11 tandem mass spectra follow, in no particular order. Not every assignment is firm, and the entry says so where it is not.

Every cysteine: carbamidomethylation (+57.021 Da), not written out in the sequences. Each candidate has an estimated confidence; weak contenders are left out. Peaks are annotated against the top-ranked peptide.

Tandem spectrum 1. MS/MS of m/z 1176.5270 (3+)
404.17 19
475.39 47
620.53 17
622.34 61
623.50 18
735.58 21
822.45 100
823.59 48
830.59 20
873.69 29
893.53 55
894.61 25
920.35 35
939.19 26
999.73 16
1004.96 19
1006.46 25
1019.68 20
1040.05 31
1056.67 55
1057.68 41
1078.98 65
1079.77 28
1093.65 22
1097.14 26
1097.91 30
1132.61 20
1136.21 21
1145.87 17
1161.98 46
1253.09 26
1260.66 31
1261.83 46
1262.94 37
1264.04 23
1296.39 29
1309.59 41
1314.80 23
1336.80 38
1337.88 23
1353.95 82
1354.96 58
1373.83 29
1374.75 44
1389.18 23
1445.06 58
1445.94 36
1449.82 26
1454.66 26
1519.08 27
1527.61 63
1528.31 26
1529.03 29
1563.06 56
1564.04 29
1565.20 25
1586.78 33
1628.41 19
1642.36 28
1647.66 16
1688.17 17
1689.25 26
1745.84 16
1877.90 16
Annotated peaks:
y3 404.17
y4 475.39
y5 622.34
y5 isotope 623.50
y6 735.58
y7 822.45
y7 isotope 823.59
b17^2+ 873.69
y8 893.53
y8 isotope 894.61
b18^2+ 939.19
y9 1006.46
b20^2+ 1040.05
y10 1093.65
b12 1260.66
b24^2+ 1261.83
y12 1336.80
y12 isotope 1337.88
b26^2+ 1353.95
b13 1373.83
y13 or y26^2+ 1449.82
b29^2+ or b15-H2O 1527.61
b30^2+ 1563.06
b17 1745.84
Peptide call: ALGGEDSENEEELGDEAMMALDQSLASLFAEQK (very likely)
Precursor error: -0.3 ppm
Neutral mass: 3526.559 Da

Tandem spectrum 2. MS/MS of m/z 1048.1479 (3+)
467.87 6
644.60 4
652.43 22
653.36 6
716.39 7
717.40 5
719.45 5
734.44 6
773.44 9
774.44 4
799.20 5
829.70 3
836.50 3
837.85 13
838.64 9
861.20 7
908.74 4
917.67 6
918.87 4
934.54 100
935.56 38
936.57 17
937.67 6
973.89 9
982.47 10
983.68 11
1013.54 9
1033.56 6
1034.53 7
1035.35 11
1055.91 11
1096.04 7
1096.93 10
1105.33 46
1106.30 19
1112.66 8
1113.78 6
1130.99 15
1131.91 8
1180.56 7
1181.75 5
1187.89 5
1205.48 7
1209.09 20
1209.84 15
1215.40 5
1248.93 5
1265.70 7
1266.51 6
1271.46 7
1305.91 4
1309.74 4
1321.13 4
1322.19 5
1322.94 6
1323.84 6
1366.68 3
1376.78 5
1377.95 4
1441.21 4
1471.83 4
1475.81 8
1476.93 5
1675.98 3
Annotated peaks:
y8^2+ 467.87
y5 652.43
y5 isotope 653.36
b7-H2O 716.39
b7 734.44
b8-H2O 773.44
b17^2+ 861.20
y8 934.54
y8 isotope 935.56
y9 1033.56
b20^2+ 1055.91
b21^2+ 1105.33
y19^2+ 1112.66
y10 1180.56
y10 isotope 1181.75
y22^2+ 1205.48
y11 1309.74
Peptide call: NSNFATVGAGSEDWVNAIEFVPGQPYCGR (very likely)
Precursor error: -1.0 ppm
Neutral mass: 3141.422 Da

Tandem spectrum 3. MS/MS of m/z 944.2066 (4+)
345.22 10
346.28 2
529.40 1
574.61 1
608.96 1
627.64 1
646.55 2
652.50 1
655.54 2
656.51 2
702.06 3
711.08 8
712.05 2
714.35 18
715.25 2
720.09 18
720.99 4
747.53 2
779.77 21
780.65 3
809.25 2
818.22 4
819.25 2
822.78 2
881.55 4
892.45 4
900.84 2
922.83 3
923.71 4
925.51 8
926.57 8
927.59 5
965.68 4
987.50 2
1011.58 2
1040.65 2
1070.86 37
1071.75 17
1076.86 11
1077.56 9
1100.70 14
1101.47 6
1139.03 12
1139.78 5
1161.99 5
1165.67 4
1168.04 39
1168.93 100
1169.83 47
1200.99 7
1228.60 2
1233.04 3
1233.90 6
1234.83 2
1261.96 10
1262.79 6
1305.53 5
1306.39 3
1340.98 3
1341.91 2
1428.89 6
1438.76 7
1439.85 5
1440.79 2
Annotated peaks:
y18^3+ 714.35
b15^2+ 720.09
y20^3+ 779.77
b17^2+ 818.22
y18^2+ 1070.86
y29^3+ 1076.86
b11-NH3 1077.56
y30^3+ 1100.70
b23^2+ 1139.03
b12 1165.67
y20^2+ 1168.93
y21^2+ 1233.04
y22^2+ 1261.96
y24^2+ 1340.98
b15 1438.76
b15 isotope 1439.85
Peptide call: SSVSDAPVHITASGEPVPISEESEELDQKTFSICK (very likely)
Precursor error: -0.4 ppm
Neutral mass: 3772.797 Da

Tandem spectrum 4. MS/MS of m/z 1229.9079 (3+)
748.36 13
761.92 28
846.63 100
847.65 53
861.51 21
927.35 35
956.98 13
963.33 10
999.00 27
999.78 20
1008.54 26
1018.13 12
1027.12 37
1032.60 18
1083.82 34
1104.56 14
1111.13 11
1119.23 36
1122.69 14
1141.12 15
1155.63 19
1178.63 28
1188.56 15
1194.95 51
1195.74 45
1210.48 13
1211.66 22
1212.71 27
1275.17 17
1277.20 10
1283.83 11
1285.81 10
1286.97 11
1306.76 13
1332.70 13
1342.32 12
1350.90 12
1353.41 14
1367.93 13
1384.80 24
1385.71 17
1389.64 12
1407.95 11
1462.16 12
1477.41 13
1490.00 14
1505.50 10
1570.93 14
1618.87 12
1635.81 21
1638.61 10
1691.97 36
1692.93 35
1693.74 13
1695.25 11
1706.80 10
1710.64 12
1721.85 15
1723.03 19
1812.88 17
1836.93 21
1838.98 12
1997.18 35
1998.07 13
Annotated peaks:
y7 748.36
y15^2+ 846.63
y8 861.51
b18^2+ 999.00
y9 1008.54
y18-H2O^2+ 1018.13
y18^2+ 1027.12
y19^2+ 1083.82
y20^2+ 1119.23
y10 1155.63
b11 1210.48
y23^2+ 1275.17
y11 1283.83
y25^2+ 1367.93
y12 1384.80
y12 isotope 1385.71
b15-NH3 1618.87
b15 1635.81
y15 1691.97
y15 isotope 1692.93
b31^2+ or y31-H2O^2+ 1721.85
b16 1723.03
b17 1836.93
Peptide call: NIGNTCYMNAALQALSNCPPLTQFFLDCGGLAR (very likely)
Precursor error: -2.3 ppm
Neutral mass: 3686.702 Da

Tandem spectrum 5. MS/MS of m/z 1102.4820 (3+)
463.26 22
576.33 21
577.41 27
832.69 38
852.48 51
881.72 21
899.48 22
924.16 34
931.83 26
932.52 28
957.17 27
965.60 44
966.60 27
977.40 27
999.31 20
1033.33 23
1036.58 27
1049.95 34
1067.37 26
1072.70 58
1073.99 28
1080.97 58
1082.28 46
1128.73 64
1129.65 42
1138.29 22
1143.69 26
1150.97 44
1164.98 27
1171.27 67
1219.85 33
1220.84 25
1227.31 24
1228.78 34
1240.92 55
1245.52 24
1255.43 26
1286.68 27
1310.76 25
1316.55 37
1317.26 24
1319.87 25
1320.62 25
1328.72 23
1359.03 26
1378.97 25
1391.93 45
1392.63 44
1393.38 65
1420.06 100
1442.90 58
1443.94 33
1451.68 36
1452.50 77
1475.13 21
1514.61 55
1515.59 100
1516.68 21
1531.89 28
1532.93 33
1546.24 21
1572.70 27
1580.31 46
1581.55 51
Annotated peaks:
y7 852.48
b16^2+ 881.72
b17^2+ 931.83
y8 965.60
y8 isotope 966.60
b19^2+ 1033.33
y9 1128.73
y9 isotope 1129.65
b21^2+ 1171.27
b12-H2O 1286.68
y11-H2O 1310.76
y11 1328.72
y25^2+ 1451.68
b27^2+ 1514.61
b28^2+ 1580.31
Peptide call: NSMAPPCGDMENLLCATDSLYLDTMQVMK (toss-up)
Neutral mass: 3304.424 Da

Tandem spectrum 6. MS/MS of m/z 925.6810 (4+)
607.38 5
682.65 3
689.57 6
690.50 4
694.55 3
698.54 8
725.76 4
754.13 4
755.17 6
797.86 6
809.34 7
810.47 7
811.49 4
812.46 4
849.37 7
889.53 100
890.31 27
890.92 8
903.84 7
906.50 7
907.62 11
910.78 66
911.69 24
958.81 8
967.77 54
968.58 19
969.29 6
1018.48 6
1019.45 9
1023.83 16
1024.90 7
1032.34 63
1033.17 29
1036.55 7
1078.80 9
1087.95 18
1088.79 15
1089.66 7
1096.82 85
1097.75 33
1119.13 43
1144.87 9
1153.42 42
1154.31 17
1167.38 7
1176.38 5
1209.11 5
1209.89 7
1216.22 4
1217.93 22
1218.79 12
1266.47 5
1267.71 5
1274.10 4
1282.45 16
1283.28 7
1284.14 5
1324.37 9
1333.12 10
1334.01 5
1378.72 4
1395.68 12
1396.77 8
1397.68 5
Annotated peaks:
b6 809.34
y15^2+ 910.78
y16^2+ 967.77
b8-H2O 1018.48
b8-NH3 1019.45
y17^2+ 1032.34
b8 1036.55
y18^2+ 1096.82
y19^2+ 1153.42
y20^2+ 1217.93
b10 1266.47
y21^2+ 1282.45
y22^2+ 1333.12
b11 1395.68
b11 isotope 1396.77
Peptide call: WCSFLDNLTEELEENPESTVYDDYKFVTKK (very likely)
Precursor error: -0.7 ppm
Neutral mass: 3698.695 Da

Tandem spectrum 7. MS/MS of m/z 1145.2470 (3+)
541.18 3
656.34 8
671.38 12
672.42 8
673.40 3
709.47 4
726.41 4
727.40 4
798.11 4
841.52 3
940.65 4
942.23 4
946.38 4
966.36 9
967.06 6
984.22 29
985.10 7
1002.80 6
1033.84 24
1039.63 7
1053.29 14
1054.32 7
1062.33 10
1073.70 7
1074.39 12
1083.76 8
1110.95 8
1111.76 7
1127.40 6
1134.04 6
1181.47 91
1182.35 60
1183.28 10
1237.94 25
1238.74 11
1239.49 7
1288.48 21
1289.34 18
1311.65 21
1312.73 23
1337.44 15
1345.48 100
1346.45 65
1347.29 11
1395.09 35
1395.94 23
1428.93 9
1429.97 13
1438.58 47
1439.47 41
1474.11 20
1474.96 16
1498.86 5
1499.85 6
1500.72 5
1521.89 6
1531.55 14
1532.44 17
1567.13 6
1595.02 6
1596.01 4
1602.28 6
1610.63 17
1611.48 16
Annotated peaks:
b6-H2O 541.18
y12^2+ or y18^3+ 656.34
y6 726.41
y15^2+ 798.11
b9-H2O 841.52
y17^2+ 940.65
y18^2+ 984.22
y19^2+ 1033.84
b21-H2O^2+ 1053.29
b21^2+ 1062.33
b11 1073.70
y22^2+ 1181.47
y23^2+ 1237.94
y24^2+ 1288.48
y12 1311.65
y25^2+ 1345.48
y26^2+ 1395.09
y27^2+ 1438.58
y28^2+ 1474.11
y29^2+ 1531.55
y30^2+ 1567.13
y31^2+ 1610.63
Peptide call: TLSADASVNTLPVVVSREPSVPASCAVSATYER (near certain)
Precursor error: -0.1 ppm
Neutral mass: 3432.719 Da

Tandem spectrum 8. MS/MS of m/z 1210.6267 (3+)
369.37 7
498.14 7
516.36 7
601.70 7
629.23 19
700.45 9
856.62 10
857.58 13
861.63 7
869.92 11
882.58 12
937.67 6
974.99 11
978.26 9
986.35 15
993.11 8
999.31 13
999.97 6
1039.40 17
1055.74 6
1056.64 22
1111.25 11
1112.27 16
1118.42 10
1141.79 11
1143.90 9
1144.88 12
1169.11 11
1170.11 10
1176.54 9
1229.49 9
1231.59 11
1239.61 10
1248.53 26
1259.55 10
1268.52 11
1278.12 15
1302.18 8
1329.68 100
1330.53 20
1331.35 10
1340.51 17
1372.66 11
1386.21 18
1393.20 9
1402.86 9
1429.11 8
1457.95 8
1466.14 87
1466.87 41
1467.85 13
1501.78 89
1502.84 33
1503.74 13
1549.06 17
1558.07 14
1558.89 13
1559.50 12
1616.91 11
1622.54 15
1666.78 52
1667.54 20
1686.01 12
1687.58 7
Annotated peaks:
b18^2+ 937.67
b10 986.35
b30^3+ 1039.40
y13 or b23^2+ 1239.61
b13 1329.68
b13 isotope 1330.53
y26^2+ 1372.66
b27^2+ 1402.86
y15 1501.78
y15 isotope 1502.84
b30^2+ 1558.07
Peptide call: MKIGASLADVDPMQLDTSVRFDSVGGLSSHIAALK (very likely)
Precursor error: -0.3 ppm
Neutral mass: 3628.858 Da

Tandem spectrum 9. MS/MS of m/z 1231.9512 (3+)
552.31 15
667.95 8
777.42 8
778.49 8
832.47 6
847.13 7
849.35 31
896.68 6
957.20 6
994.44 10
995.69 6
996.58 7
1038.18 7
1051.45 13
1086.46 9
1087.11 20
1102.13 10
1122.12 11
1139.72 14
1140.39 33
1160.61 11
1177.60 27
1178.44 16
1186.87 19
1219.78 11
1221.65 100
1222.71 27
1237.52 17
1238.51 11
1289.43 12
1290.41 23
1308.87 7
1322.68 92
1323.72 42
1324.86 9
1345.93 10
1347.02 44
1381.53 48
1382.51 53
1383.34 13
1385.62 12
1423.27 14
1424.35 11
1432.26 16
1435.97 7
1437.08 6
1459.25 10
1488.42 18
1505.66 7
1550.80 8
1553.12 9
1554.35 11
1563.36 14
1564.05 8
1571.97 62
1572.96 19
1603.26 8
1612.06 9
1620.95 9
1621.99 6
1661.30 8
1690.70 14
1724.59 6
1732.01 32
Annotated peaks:
b5 552.31
y7 777.42
b7 778.49
b8 849.35
b20^2+ 994.44
b21^2+ 1051.45
b22^2+ 1086.46
b12 1177.60
b12 isotope 1178.44
b24^2+ 1186.87
y11 1221.65
y11 isotope 1222.71
b25^2+ 1237.52
y12 1322.68
y12 isotope 1323.72
b28^2+ 1385.62
y28^2+ 1423.27
y13 1435.97
y13 isotope 1437.08
y31^2+ 1571.97
Peptide call: EEPPVPEAPSSGPPSSSLELLASLTPEAFSLDSSLR (very likely)
Precursor error: +0.2 ppm
Neutral mass: 3692.832 Da

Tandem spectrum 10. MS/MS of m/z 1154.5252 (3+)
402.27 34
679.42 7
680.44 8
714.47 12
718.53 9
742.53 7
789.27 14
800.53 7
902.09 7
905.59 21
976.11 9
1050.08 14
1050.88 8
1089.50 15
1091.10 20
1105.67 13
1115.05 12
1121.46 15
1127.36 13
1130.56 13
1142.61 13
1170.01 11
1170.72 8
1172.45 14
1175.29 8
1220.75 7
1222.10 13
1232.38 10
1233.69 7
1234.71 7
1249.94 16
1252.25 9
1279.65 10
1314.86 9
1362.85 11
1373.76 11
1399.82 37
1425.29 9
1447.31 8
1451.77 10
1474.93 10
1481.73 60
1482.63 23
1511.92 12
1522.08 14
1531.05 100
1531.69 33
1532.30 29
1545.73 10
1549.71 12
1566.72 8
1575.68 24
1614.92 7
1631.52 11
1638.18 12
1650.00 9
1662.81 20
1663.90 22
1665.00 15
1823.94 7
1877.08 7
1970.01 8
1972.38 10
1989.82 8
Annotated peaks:
y4 402.27
b6 718.53
y7 742.53
b7 789.27
y8 905.59
b18^2+ 1050.08
b10 1089.50
b19-H2O^2+ 1105.67
y10 or y19^2+ 1121.46
b11 1220.75
y26^2+ 1511.92
b26^2+ 1531.05
b14-H2O 1545.73
b15 1662.81
b15 isotope 1663.90
b17 1970.01
Peptide call: IDPNMFADGQMDDLVCFEELTDYQLVSPAK (very likely)
Precursor error: +0.7 ppm
Neutral mass: 3460.554 Da

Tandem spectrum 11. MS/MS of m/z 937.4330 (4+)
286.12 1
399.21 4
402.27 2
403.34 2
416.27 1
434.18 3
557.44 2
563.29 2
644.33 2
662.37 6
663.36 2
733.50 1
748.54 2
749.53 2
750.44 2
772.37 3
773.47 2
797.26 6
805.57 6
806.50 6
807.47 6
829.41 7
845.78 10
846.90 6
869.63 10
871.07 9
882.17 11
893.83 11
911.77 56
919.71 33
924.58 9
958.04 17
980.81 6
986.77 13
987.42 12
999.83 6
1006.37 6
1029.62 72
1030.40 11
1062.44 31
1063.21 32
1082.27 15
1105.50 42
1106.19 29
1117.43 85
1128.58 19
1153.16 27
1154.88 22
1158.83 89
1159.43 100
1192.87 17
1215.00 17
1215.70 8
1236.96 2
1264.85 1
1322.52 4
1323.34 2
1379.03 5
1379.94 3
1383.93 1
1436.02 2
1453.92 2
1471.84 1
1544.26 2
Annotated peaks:
b13^2+ 772.37
b14^2+ 829.41
b23^3+ 871.07
b25^3+ 958.04
y8-H2O 987.42
b19^2+ 1105.50
y20^2+ 1159.43
Peptide call: CEDLPDLHEYASINRAVPQM[Oxidation]PTGMEKEEESVR (toss-up); CEDLPDLHEYASINRAVPQMPTGM[Oxidation]EKEEESVR (toss-up)
Positional isomers that this scan does not fully resolve.
Neutral mass: 3745.703 Da

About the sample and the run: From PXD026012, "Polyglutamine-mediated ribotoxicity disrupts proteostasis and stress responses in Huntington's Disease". Organisms in this study: Homo sapiens and Mus musculus. The study asks how polyglutamine-expanded huntingtin disrupts translation, leading to ribosome pausing, collisions and eIF5A depletion in Huntington's disease models. Proteomics was done on isolated polysomes, including RNase-digested polysomes, and on detergent-resistant aggregate fractions from HD mouse brain and cultured cells. Protein cleavage by trypsin. MS2 resolution: low (0.5 m/z tolerance).